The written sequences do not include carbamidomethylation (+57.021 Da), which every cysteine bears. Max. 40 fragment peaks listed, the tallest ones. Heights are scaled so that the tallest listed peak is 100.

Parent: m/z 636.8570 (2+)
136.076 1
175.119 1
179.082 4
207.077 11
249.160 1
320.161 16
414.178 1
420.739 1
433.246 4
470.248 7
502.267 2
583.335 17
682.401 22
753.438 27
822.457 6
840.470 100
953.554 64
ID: [+43.0058]-YLLSAVLTGHR
Reliability: fairly high, 85%
Alternative assignments: something unlisted, very low, 15%
Chemical formula: C57H93N17O16 | Theoretical neutral mass: 1271.6986 Da | Mass error: +0.6 ppm | Bond coverage: 8 of 10 | Protein: EMILIN-1 (EMILIN1, Q9Y6C2) | Neutral mass: 1271.699 Da | Stretches of unproven order: T8-H10
Ions assigned:
136.076,imm Y
175.119,y1
179.082,a1
207.077,b1
320.161,b2
420.739,y8 2+
433.246,b3
470.248,y4
502.267,b4-H2O
583.335,y5
682.401,y6
753.438,y7
822.457,y8-H2O
840.470,y8
953.554,y9

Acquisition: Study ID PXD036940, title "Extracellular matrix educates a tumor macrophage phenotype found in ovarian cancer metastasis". This one is from Homo sapiens. Experimental condition: clinical group: ovarian cancer metastasis; extract: ECM enrichment, urea solubilization, trypsin digest. Peptides were generated by digestion with trypsin. Mass spectrometer: Q Exactive.